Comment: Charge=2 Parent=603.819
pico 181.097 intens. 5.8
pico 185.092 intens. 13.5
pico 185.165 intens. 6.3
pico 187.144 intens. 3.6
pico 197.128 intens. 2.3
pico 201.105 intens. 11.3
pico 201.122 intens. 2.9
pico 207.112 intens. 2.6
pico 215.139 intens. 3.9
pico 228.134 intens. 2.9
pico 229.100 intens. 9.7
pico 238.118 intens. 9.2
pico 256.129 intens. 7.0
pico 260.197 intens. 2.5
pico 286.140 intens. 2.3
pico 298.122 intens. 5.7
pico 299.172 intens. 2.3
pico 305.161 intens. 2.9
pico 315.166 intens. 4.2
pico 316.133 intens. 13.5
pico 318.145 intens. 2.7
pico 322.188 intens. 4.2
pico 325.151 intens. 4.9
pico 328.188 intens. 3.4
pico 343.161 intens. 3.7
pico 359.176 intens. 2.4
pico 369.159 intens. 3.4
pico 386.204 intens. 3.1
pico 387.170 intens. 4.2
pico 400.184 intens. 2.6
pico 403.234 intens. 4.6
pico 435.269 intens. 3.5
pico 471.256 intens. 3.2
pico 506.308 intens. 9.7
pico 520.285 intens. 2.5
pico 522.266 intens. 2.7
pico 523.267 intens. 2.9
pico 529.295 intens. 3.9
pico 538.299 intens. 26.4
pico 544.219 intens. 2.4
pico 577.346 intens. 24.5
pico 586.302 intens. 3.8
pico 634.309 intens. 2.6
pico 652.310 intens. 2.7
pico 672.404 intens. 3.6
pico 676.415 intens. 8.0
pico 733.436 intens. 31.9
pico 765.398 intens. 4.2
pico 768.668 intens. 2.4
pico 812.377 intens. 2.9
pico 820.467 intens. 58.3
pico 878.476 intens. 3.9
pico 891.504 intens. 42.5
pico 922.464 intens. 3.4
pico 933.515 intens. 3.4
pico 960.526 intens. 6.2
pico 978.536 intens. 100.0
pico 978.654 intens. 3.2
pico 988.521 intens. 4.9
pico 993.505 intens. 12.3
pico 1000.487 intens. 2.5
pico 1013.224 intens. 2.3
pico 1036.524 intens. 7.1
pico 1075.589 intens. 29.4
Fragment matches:
ion	m/z
y2	322.188
y3	435.269
y4	506.308
y5	577.346
y6	676.415
y7	733.436
y8	820.467
y9	891.504
y10	978.536
y11	1075.589
y11++	538.299
b2	229.100
b3	316.133
b4	387.170
y2-NH3	305.161
y10-H2O	960.526
y11-H2O++	529.295
b3-H2O	298.122
b4-H2O	369.159
a2	201.105
a4	359.176
internal PS	185.092
internal GVA	228.134
internal PSA-H2O	238.118
internal PSA	256.129
internal GVAA	299.172
internal ASGV	315.166
internal PSAS	343.161
internal PSASG	400.184
internal AAIF	403.234
Call: MPSASGVAAIFR
Match probability: 99%
Elemental formula: C53H87N15O15S; Calculated monoisotopic mass: 1205.6227 Da; Share of listed intensity explained: 78%; Bonds covered: 10 of 11; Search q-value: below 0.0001; Taxon: Chlorobaculum tepidum; Precursor neutral mass: 1205.623 Da

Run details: Sample from Chlorobaculum tepidum TLS. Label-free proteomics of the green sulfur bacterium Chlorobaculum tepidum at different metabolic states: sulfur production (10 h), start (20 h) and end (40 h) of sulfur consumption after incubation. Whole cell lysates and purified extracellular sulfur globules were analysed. Digestion of the proteins employed trypsin. Precursors were fragmented using HCD.